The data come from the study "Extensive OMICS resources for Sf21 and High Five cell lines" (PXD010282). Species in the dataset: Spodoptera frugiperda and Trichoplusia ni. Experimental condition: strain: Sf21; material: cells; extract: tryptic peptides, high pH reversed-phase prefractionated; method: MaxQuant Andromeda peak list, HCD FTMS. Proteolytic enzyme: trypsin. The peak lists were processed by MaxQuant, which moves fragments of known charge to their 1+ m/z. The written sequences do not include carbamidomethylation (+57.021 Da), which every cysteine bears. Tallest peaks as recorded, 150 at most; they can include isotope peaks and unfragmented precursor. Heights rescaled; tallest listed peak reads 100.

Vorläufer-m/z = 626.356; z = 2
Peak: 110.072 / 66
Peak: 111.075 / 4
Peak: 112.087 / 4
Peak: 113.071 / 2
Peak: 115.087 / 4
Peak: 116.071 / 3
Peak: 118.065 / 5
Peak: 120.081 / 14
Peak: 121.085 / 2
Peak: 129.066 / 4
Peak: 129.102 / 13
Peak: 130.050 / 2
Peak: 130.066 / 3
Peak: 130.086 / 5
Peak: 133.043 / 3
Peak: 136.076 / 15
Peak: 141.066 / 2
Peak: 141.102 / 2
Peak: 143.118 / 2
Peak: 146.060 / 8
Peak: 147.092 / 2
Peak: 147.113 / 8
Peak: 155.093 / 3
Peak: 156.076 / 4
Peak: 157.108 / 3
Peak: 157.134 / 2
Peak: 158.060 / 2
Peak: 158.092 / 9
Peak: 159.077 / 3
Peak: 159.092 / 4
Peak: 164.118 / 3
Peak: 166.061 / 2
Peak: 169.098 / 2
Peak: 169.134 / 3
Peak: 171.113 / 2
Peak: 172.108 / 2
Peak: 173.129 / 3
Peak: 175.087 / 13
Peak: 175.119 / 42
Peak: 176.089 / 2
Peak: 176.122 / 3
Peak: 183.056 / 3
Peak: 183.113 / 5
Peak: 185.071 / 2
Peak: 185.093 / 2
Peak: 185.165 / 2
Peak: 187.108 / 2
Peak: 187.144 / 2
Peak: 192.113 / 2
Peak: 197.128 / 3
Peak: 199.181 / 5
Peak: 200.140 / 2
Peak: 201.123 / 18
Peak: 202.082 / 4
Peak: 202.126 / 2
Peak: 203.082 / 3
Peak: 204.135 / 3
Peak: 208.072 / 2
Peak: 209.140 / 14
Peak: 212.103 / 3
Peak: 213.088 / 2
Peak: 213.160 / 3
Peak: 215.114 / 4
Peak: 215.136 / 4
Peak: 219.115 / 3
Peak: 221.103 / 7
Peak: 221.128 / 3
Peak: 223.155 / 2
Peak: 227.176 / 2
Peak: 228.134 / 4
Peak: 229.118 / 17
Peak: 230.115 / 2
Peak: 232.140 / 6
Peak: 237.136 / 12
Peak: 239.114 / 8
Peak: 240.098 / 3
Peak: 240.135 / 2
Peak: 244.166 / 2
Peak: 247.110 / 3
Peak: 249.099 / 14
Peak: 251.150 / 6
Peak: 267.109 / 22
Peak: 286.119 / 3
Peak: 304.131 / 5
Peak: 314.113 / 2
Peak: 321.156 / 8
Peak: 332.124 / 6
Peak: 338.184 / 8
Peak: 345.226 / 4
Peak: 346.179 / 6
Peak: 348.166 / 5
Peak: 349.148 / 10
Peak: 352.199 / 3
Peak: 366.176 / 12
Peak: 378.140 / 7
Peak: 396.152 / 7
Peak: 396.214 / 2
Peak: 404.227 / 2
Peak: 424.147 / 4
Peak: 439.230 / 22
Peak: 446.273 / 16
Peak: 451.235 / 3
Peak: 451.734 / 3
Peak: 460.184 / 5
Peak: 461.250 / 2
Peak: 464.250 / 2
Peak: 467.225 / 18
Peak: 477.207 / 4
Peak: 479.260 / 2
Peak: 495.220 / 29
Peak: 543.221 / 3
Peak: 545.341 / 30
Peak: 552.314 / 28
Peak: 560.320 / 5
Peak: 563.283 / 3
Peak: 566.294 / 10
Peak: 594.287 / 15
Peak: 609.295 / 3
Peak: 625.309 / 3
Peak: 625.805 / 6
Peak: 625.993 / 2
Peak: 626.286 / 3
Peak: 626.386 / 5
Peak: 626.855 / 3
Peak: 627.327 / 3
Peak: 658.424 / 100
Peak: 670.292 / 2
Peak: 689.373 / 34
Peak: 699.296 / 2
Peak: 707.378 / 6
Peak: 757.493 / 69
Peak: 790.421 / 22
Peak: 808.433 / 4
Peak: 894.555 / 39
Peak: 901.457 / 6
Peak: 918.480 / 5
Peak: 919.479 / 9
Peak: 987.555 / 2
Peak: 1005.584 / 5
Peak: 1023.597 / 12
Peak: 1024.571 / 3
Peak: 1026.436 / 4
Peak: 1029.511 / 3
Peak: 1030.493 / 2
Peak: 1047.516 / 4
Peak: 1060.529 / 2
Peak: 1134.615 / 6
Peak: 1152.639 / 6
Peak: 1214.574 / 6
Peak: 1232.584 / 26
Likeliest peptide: VEEHVIVTLGR, near certain
Share of listed intensity explained: 55%
Bond coverage: 10 of 10
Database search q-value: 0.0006
From protein: Nucleolar protein 11 (LOC118272354, A0A9R0EMV1)
Position in protein: 27-37
Organism: Spodoptera frugiperda
Residues the ladder does not order: none
Assignments: imm. H (110.072), imm. H iso1 (111.075), imm. R-NH3 (112.087), LG-CO internal (143.118), y1-H2O (157.108), y1-NH3 (158.092), LG internal (171.113), y1 (175.119), y1 iso1 (176.122), VI-CO internal (185.165), a2 (201.123), a2 iso1 (202.126), HV-CO internal (209.140), VI internal (213.160), y2-NH3 (215.114), b2 (229.118), y2 (232.140), HV internal (237.136), EH-CO internal (239.114), EH-H2O internal (249.099), EH internal (267.109), y3 (345.226), EHV-H2O internal (348.166), EHV internal (366.176), EEH-H2O internal (378.140), EEH internal (396.152), y4 (446.273), a4 (467.225), b4-H2O (477.207), EHVI internal (479.260), b4 (495.220), y5 (545.341), a5 (566.294), b5 (594.287), y6 (658.424), b6 (707.378), y7 (757.493), y8 (894.555), y9-H2O (1005.584), y9 (1023.597), y10 (1152.639)